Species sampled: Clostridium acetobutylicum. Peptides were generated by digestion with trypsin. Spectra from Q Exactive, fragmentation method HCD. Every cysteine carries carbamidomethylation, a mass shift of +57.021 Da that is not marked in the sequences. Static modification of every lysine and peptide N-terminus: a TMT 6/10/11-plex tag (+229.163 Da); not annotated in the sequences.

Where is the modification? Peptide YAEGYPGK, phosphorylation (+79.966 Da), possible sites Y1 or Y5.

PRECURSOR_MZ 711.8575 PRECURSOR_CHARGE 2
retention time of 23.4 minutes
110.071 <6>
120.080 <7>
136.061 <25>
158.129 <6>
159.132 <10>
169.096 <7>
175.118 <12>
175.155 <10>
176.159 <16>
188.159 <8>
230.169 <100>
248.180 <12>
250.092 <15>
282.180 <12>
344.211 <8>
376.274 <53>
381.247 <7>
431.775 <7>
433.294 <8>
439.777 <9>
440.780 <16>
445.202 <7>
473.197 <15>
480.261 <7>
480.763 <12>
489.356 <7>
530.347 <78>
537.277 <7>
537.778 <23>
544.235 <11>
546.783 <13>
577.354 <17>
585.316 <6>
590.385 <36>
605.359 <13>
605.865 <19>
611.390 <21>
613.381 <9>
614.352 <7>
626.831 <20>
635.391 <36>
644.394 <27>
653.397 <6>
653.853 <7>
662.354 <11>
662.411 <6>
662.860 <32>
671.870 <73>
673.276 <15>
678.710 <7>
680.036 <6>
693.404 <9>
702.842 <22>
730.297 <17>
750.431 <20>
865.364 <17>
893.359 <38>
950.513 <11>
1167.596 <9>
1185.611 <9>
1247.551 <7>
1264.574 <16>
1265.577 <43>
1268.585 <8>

Localized to Y1: Y[Phospho]AEGYPGK. b3 at 673.276, b4 at 730.297 and y5 at 750.431 can be explained by Y1 but not by Y5.

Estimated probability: 99%
Peak labels: cleaved tag at 230.169 | y3 at 530.347 | y1 at 376.274 | b5 at 893.359 | precursor-98^2 at 662.860 | precursor-18^2 at 702.842 | y5 at 750.431 | b4 at 730.297 | a5 at 865.364 | b3 at 673.276 | b1 at 473.197 | y7 at 950.513 | b2 at 544.235 | y4 at 693.404 | y2 at 433.294 | a1 at 445.202